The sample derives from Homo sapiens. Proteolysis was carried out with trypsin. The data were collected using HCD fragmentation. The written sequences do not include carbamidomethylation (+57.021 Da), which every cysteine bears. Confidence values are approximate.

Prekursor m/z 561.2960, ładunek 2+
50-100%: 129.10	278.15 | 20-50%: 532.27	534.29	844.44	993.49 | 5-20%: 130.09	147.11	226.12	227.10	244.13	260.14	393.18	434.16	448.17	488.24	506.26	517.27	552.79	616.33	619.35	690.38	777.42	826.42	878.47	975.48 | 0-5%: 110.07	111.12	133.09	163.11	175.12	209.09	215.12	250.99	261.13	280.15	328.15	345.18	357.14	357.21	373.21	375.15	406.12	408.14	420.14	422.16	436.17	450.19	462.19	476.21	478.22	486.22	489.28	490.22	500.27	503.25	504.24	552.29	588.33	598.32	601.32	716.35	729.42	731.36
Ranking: {"KDTSAILDMK": 0.99}
Monoisotopic mass: 1120.5798 Da | Protein's organism: Homo sapiens | Measured neutral mass: 1120.577 Da
Ion assignments:
147.11 → y1+
278.15 → y2+
393.18 → y3+
506.26 → y4+
619.35 → y5+
690.38 → y6+
777.42 → y7+
878.47 → y8+
993.49 → y9+
244.13 → b2+
345.18 → b3+
503.25 → b5+
616.33 → b6+
729.42 → b7+
844.44 → b8+
975.48 → b9+
129.10 → y1-H2O+
130.09 → y1-NH3+
260.14 → y2-H2O+
261.13 → y2-NH3+
226.12 → b2-H2O+
227.10 → b2-NH3+
328.15 → b3-NH3+
486.22 → b5-NH3+
598.32 → b6-H2O+
826.42 → b8-H2O+
588.33 → a6+
552.29 → parent-H2O++
552.79 → parent-NH3++
373.21 → int(TSAI)
375.15 → int(DTSA)